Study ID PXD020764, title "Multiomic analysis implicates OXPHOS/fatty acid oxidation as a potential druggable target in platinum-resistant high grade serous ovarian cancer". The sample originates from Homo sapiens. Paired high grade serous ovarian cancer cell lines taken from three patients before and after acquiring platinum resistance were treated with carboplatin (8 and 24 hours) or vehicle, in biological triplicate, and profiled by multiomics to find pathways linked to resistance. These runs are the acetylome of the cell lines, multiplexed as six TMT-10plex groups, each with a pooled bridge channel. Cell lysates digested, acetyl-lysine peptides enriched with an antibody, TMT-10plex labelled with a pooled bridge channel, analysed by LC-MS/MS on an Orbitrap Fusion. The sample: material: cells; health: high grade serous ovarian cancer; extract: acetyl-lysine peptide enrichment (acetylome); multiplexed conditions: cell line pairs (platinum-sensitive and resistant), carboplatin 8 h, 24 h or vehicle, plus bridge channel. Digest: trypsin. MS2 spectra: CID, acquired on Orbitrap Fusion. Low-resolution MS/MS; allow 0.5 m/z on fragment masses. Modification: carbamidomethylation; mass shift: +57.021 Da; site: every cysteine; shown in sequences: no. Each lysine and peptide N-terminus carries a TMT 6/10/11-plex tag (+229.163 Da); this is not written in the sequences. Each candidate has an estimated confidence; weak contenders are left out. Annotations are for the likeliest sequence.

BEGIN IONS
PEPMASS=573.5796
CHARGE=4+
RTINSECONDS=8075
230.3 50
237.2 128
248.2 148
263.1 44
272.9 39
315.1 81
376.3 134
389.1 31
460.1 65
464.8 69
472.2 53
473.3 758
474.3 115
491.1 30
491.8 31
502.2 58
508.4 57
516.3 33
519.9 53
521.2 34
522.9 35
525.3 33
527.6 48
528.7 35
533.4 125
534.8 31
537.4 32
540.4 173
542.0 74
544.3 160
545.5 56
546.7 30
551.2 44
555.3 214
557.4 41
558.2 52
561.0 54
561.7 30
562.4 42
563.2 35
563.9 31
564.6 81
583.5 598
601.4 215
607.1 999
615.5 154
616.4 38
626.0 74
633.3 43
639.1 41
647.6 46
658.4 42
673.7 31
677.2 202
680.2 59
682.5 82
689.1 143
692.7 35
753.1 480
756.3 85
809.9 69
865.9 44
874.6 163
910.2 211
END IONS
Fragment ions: 376.3 -> y1, 473.3 -> y2, 237.2 -> y2++, 544.3 -> y3, 615.5 -> b8++, 689.1 -> b9++, 753.1 -> b10++, 874.6 -> b12++, 910.2 -> b13++, 315.1 -> a1, 474.3 -> y2 iso1, 545.5 -> y3 iso1
Candidates, best first: {"LQHVLVYFFQNEAPK": "99%"}
Mods: only the fixed ones | Calculated mass: 2290.2880 Da | Backbone bonds with an ion: 6 of 14 | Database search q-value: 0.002